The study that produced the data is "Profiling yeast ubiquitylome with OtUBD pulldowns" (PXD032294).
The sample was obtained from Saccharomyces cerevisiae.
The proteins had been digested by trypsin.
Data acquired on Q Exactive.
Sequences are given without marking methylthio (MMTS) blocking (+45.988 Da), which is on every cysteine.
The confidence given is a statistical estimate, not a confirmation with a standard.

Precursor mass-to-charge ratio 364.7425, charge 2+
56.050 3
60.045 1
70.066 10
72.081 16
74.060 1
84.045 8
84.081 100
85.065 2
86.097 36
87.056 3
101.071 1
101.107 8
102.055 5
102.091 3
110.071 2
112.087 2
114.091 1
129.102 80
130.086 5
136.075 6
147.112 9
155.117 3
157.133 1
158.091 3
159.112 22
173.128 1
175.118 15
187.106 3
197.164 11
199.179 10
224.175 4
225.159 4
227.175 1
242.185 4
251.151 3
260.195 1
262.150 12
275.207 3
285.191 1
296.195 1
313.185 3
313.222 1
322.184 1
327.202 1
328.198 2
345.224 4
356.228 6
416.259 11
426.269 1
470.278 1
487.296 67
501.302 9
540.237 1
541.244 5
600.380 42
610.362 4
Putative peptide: KLAAAVR
Estimated probability: 99%
Alternatives: -
Modified residues: none | Bond coverage: 5 of 6 | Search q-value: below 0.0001 | From protein: Phospho-2-dehydro-3-deoxyheptonate aldolase, tyrosine-inhibited (ARO4, P32449) | Location: 356-362 | Protein's organism: Saccharomyces cerevisiae | Neutral mass: 727.470 Da
Interpreted peaks:
56.050 3 ?
60.045 1 ?
70.066 10 ?
72.081 16 imm(V)
74.060 1 ?
84.045 8 ?
84.081 100 imm(K-17)
85.065 2 ?
86.097 36 imm(L/I)
87.056 3 ?
101.071 1 ?
101.107 8 a(1)
102.055 5 ?
102.091 3 ?
110.071 2 ?
112.087 2 imm(R-17)
114.091 1 ?
129.102 80 ?
130.086 5 ?
136.075 6 ?
147.112 9 ?
155.117 3 ?
157.133 1 ?
158.091 3 y(1)-17
159.112 22 ?
173.128 1 ?
175.118 15 y(1)
187.106 3 ?
197.164 11 ?
199.179 10 ?
224.175 4 b(2)-18
225.159 4 b(2)-17
227.175 1 ?
242.185 4 b(2)
251.151 3 ?
260.195 1 ?
262.150 12 ?
275.207 3 ?
285.191 1 ?
296.195 1 b(3)-17
313.185 3 int(AAAV)
313.222 1 b(3)
322.184 1 ?
327.202 1 int(LAAA)
328.198 2 y(3)-17
345.224 4 y(3)
356.228 6 p-17^2+
416.259 11 y(4)
426.269 1 ?
470.278 1 ?
487.296 67 y(5)
501.302 9 ?
540.237 1 ?
541.244 5 ?
600.380 42 y(6)
610.362 4 ?